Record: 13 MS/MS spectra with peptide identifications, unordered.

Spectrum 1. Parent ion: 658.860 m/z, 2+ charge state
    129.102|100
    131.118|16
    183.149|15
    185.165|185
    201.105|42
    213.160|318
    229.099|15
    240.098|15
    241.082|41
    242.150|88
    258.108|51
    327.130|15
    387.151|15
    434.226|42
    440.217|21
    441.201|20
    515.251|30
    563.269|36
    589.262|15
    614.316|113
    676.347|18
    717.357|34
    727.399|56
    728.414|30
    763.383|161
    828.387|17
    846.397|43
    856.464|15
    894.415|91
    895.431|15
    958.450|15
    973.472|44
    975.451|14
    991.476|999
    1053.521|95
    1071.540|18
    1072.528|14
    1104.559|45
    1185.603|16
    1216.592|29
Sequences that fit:
  VLIPMSLEGTEK	almost certain
Explained peaks: [(991.476, "y9+"), (213.160, "b2+"), (185.165, "a2+"), (763.383, "y7+"), (129.102, "y1-H2O+"), (894.415, "y8+"), (1104.559, "y10+"), (973.472, "y9-H2O+"), (201.105, "internal PM-CO"), (434.226, "y4+"), (563.269, "y5+"), (676.347, "y6+"), (229.099, "internal PM")]

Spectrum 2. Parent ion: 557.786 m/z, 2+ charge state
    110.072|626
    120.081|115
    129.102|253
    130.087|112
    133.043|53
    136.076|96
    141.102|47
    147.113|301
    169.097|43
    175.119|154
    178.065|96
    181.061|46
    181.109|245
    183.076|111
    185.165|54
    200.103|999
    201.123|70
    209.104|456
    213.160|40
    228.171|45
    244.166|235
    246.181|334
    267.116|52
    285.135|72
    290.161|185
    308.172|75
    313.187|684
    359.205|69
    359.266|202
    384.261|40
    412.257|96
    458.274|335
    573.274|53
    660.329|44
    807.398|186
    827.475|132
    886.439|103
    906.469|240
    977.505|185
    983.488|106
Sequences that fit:
  HAVFSDVPSR	almost certain
Explained peaks: [(110.072, "immonium H"), (209.104, "b2+"), (458.274, "y4+"), (181.109, "a2+"), (906.469, "y8+"), (807.398, "y7+"), (290.161, "b3-H2O+"), (977.505, "y9+"), (175.119, "y1+"), (120.081, "immonium F"), (308.172, "b3+"), (359.205, "y3+"), (660.329, "y6+")]

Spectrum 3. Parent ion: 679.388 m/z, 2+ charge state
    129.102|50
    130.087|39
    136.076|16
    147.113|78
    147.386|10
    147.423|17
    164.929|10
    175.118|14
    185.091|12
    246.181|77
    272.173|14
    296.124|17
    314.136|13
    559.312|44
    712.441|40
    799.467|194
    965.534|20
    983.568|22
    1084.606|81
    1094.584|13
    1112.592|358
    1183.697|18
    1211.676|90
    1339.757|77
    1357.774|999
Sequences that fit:
  RLEISLSPSEVK	highly likely
Explained peaks: [(1357.774, "precursor+"), (1112.592, "b10+"), (799.467, "b7+"), (1211.676, "b11+"), (1084.606, "a10+"), (147.113, "y1+"), (246.181, "y2+"), (129.102, "y1-H2O+"), (559.312, "y5+"), (712.441, "b6+"), (130.087, "y1-NH3+"), (983.568, "b9+"), (965.534, "b9-H2O+"), (296.124, "internal PSE-H2O"), (314.136, "internal PSE"), (1094.584, "b10-H2O+"), (185.091, "internal SP")]

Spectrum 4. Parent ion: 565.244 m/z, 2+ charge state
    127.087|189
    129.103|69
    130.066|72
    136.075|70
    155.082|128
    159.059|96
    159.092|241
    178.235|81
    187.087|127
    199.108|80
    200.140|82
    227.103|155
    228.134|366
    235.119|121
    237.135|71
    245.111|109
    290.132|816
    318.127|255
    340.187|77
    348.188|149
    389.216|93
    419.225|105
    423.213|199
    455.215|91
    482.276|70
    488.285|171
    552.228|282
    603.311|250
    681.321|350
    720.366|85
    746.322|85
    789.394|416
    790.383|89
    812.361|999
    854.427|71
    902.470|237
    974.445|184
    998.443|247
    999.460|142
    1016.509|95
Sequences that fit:
  MWMDFANSK	almost certain
Explained peaks: [(812.361, "y7+"), (290.132, "a2+"), (681.321, "y6+"), (318.127, "b2+"), (998.443, "y8+"), (159.092, "immonium W"), (348.188, "y3+"), (419.225, "y4+"), (129.103, "y1-H2O+")]

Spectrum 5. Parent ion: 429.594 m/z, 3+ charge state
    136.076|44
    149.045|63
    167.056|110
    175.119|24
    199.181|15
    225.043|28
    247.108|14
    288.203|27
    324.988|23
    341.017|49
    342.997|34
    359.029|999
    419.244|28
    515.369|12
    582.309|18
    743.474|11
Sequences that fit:
  LLSTEEVIVKR	highly likely
Explained peaks: [(175.119, "y1+"), (199.181, "a2+"), (515.369, "y4+"), (743.474, "y6+")]

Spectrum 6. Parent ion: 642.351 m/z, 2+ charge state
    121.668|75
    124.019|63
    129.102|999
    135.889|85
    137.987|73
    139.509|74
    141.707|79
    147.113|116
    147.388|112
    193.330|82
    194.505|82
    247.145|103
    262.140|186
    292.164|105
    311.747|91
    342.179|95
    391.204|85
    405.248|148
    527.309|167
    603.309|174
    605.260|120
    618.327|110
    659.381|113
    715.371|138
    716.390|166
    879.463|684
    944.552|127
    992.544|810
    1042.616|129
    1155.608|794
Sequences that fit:
  KYIYINQVDK	almost certain
Explained peaks: [(129.102, "y1-H2O+"), (992.544, "y8+"), (1155.608, "y9+"), (879.463, "y7+"), (262.140, "y2+"), (603.309, "y5+"), (716.390, "y6+"), (405.248, "b3+"), (147.113, "y1+"), (292.164, "b2+"), (342.179, "internal NQV")]

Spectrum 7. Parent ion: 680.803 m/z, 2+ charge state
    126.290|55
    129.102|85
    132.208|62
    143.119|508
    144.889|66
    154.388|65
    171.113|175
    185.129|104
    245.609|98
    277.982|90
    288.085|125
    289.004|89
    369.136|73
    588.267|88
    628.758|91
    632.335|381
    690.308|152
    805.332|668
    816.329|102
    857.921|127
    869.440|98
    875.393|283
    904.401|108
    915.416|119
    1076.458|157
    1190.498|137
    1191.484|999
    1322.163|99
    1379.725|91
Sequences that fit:
  AVNGDVDADNENK	highly likely
Explained peaks: [(805.332, "y7+"), (143.119, "a2+"), (171.113, "b2+"), (1076.458, "y10+"), (690.308, "y6+"), (1190.498, "y11+"), (904.401, "y8+"), (129.102, "y1-H2O+")]

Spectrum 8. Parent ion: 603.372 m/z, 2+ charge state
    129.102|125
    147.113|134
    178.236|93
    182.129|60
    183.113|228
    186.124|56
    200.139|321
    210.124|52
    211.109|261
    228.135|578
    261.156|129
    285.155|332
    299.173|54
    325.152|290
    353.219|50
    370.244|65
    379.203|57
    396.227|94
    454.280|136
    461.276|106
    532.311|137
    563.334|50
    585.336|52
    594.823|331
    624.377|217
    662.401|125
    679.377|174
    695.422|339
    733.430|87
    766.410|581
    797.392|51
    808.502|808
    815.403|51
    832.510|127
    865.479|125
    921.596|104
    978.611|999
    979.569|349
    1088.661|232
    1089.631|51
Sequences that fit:
  VQGILAGIHAVK	almost certain
Explained peaks: [(978.611, "y10+"), (808.502, "y8+"), (228.135, "b2+"), (695.422, "y7+"), (285.155, "b3+"), (200.139, "a2+"), (211.109, "b2-NH3+"), (624.377, "y6+"), (454.280, "y4+"), (147.113, "y1+"), (129.102, "y1-H2O+"), (921.596, "y9+"), (299.173, "internal QGI"), (210.124, "b2-H2O+"), (1089.631, "y11-NH3+")]

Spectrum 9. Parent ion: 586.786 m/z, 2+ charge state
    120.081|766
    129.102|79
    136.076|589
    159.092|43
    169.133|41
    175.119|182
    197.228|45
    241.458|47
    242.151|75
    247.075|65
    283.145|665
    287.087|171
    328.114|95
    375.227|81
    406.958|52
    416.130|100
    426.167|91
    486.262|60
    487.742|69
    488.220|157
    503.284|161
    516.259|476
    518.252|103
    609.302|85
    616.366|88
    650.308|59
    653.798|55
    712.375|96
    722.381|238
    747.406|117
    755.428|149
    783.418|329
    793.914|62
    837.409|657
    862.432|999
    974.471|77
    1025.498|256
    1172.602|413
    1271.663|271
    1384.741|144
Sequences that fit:
  FYDMIQIDK	almost certain
Explained peaks: [(862.432, "y7+"), (120.081, "immonium F"), (283.145, "a2+"), (136.076, "immonium Y"), (1025.498, "y8+"), (503.284, "y4+"), (488.220, "internal DMIQ"), (747.406, "y6+"), (426.167, "b3+"), (616.366, "y5+"), (375.227, "y3+"), (129.102, "y1-H2O+"), (242.151, "internal IQ"), (247.075, "internal DM"), (486.262, "y4-NH3+")]

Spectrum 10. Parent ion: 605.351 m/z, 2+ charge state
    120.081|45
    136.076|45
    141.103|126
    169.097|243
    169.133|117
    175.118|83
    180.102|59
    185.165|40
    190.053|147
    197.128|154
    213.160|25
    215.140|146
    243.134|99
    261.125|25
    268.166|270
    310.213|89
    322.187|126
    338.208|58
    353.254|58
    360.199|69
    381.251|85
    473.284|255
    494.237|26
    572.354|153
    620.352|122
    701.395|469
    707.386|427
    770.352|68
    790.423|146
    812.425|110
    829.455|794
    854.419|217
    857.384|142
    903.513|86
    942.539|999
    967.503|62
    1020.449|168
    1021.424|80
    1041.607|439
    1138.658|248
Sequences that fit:
  APVLQEVLNAR	almost certain
Explained peaks: [(942.539, "y8+"), (829.455, "y7+"), (701.395, "y6+"), (1041.607, "y9+"), (268.166, "b3+"), (473.284, "y4+"), (1138.658, "y10+"), (169.097, "b2+"), (197.128, "internal PV"), (572.354, "y5+"), (141.103, "a2+"), (169.133, "internal PV-CO"), (812.425, "y7-NH3+"), (310.213, "internal PVL"), (381.251, "b4+"), (175.118, "y1+"), (360.199, "y3+"), (353.254, "a4+"), (185.165, "internal VL-CO"), (213.160, "internal VL")]

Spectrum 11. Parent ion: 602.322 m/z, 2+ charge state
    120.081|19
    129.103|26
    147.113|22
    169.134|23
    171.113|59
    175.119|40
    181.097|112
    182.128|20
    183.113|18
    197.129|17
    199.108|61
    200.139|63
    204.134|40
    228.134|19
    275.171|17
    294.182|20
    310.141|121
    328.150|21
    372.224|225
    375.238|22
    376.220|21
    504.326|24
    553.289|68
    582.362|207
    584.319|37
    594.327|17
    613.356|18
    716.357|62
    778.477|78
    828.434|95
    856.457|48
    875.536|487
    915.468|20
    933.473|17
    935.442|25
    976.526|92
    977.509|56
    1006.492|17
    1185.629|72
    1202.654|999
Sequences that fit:
  QVFLNPETGAK	highly likely
Explained peaks: [(200.139, "a2+"), (716.357, "y7+"), (584.319, "b5-H2O+"), (129.103, "y1-H2O+"), (147.113, "y1+"), (376.220, "y4+"), (120.081, "immonium F"), (228.134, "b2+"), (275.171, "y3+")]

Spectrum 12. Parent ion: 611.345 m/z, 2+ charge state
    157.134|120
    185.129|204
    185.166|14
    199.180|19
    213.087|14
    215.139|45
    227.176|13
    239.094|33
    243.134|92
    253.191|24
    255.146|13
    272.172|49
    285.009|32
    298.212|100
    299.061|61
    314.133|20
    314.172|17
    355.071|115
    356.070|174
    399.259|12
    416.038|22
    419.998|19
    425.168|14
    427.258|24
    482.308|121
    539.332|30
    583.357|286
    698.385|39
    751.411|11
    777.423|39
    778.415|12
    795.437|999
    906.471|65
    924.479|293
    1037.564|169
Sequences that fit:
  ALIEPDTPLPR	almost certain
Explained peaks: [(795.437, "y7+"), (924.479, "y8+"), (583.357, "y5+"), (185.129, "b2+"), (1037.564, "y9+"), (482.308, "y4+"), (157.134, "a2+"), (298.212, "b3+"), (243.134, "internal IE"), (906.471, "y8-H2O+"), (272.172, "y2+"), (215.139, "internal IE-CO"), (777.423, "y7-H2O+"), (698.385, "y6+"), (427.258, "b4+"), (314.133, "internal PDT"), (199.180, "internal LI-CO"), (213.087, "internal PD"), (255.146, "y2-NH3+"), (227.176, "internal LI"), (399.259, "a4+"), (778.415, "y7-NH3+")]

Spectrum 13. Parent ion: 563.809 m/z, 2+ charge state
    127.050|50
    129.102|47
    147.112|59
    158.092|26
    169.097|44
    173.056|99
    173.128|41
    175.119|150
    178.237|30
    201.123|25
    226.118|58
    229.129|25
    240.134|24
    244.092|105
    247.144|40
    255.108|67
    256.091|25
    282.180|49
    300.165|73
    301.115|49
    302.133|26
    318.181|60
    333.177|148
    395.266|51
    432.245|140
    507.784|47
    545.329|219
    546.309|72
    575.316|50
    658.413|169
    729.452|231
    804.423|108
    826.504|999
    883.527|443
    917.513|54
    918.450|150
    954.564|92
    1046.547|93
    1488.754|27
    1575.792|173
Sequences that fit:
  GDAGPAILVGEK	almost certain
Explained peaks: [(826.504, "y8+"), (883.527, "y9+"), (729.452, "y7+"), (545.329, "y5+"), (658.413, "y6+"), (333.177, "y3+"), (432.245, "y4+"), (244.092, "b3+"), (173.056, "b2+"), (954.564, "y10+"), (147.112, "y1+"), (226.118, "internal AGP"), (395.266, "internal PAIL"), (282.180, "internal PAI"), (301.115, "b4+"), (129.102, "y1-H2O+"), (169.097, "internal PA")]

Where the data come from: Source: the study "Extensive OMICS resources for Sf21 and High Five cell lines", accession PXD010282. Species listed for the study: Spodoptera frugiperda and Trichoplusia ni. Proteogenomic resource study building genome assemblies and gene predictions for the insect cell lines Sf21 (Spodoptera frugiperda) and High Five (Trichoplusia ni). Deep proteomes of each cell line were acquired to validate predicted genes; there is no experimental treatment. Digestion of the proteins employed trypsin. Charge deconvolution was applied to those fragments whose charge was readable.